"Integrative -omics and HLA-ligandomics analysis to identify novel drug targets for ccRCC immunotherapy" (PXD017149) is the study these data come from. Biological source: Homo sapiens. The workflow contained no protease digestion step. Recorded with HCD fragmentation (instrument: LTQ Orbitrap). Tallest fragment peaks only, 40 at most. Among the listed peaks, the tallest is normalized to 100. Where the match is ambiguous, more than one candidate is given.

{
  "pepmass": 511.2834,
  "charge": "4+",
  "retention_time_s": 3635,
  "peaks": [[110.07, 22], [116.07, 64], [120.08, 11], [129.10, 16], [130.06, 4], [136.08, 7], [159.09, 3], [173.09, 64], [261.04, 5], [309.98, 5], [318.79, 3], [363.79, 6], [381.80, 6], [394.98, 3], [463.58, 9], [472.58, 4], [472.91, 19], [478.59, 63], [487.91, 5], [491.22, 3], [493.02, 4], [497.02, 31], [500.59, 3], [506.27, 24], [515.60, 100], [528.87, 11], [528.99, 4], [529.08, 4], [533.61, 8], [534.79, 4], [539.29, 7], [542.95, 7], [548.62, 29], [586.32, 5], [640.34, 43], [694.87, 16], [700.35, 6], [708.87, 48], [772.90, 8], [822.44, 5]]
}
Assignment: ERPRLWVMPNHQVLLGP [99%]
Modified residues: none
Calculated mass: 2041.1044 Da
Explained intensity: 61%
Protein match: Proline-rich acidic protein 1 (PRAP1, Q96NZ9)
Organism: Homo sapiens
Measured neutral mass: 2041.104 Da
Peak labels: b12³⁺ = 515.60, y1 = 116.07, y2 = 173.09, b11²⁺ = 708.87, b10²⁺ = 640.34, b13³⁺ = 548.62, imm(H) = 110.07, b11³⁺ = 472.91, b12²⁺ = 772.90, b11-NH3²⁺ = 700.35, b13²⁺ = 822.44, b14³⁺ = 586.32, b8²⁺ = 534.79, imm(W) = 159.09